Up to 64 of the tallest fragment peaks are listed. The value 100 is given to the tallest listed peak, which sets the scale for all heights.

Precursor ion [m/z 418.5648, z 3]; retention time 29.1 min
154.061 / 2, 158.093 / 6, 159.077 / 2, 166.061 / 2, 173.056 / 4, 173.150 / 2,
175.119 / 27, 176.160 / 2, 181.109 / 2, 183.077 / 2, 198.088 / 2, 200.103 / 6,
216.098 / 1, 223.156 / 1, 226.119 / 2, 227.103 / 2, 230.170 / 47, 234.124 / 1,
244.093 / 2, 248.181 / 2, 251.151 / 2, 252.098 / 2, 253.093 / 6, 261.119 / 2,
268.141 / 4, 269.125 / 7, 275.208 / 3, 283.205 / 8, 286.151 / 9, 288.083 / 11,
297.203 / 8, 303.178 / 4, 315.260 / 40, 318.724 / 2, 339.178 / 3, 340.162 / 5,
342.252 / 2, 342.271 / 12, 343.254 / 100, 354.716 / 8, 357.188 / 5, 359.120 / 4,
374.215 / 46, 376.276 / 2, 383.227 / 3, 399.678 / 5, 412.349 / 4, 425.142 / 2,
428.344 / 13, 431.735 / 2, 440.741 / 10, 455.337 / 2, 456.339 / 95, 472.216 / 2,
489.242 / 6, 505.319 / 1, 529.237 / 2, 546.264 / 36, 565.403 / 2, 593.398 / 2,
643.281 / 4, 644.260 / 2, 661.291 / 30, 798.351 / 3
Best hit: [TMT6plex]-ILHDGDAQR 99%
Mods: a TMT 6/10/11-plex tag on the N-terminus; Chemical formula: C50[13C]4H89N16[15N]O17; Theoretical neutral mass: 1252.6727 Da; Precursor mass error: -0.1 ppm; Bond coverage: 8 of 8; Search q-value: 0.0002; From protein: Cytochrome b5-related protein (Dmel\CG17928, Q9VJI1); Position in protein: 336-344; Neutral mass: 1252.673 Da
Labelled peaks: {"y1-NH3": 158.093, "DG internal": 173.056, "y1": 175.119, "AQ internal": 200.103, "LH-CO internal": 223.156, "intact tag": 230.170, "GDA internal": 244.093, "LH internal": 251.151, "HD internal": 253.093, "y2-NH3": 286.151, "DGD internal": 288.083, "b3²⁺": 297.203, "y2": 303.178, "a1": 315.260, "b1": 343.254, "b4²⁺": 354.716, "y3-NH3": 357.188, "DGDA internal": 359.120, "y3": 374.215, "b5²⁺": 383.227, "y7²⁺": 399.678, "HDGD internal": 425.142, "a2": 428.344, "b6-H2O²⁺": 431.735, "b6²⁺": 440.741, "b2": 456.339, "y4-NH3": 472.216, "y4": 489.242, "y5-NH3": 529.237, "y5": 546.264, "a3": 565.403, "b3": 593.398, "y6-H2O": 643.281, "y6-NH3": 644.260, "y6": 661.291, "y7": 798.351}

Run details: Taxon: Drosophila melanogaster. Sample details: run type: fraction series; strain: w1118; material: thorax (skeletal muscle), male; mixed conditions: age 1 week and 8 weeks; fraction: 14. The protease here was trypsin. Instrument used: Orbitrap Fusion. Fragmentation used: HCD.